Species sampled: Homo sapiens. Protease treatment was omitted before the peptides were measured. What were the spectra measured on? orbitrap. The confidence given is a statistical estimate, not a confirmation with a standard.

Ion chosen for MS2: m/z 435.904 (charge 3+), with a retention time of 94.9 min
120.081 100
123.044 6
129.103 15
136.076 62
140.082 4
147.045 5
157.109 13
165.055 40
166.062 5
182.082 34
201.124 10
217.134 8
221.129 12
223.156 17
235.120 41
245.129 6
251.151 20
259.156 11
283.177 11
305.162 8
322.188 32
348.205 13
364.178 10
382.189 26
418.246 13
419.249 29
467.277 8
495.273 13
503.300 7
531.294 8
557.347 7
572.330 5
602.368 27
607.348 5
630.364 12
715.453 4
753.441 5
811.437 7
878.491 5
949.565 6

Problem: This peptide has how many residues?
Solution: Residue count: 11.

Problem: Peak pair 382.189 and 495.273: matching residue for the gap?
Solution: Delta = 113.084; match: leucine or isoleucine (L/I) (residue mass 113.084).

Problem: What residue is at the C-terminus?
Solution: Tyrosine (Y).

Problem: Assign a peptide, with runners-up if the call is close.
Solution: FPHLPGKTFVY (prob. 99%)

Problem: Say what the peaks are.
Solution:
y1 +Y: 182.082
y7: 811.437
y9^2 +HL: 531.294
b2 +FP: 245.129
b3 +H: 382.189
b4 +L: 495.273
b8: 878.491
b3-18: 364.178
a2: 217.134
a4: 467.277
internal HL-28: 223.156
internal PH: 235.120
internal HL: 251.151
internal PGK: 283.177
internal PHL: 348.205
internal PGKTFV: 630.364
imm F: 120.081
imm Y: 136.076

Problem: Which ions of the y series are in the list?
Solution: y1, y7 and y9.

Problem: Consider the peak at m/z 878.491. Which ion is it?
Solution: It is b8 at m/z 878.491: the first 8 residues (FPHLPGKT), charge 1+.

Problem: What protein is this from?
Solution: Deubiquitinating protein VCPIP1 (VCPIP1, Q96JH7), residues 942 to 952.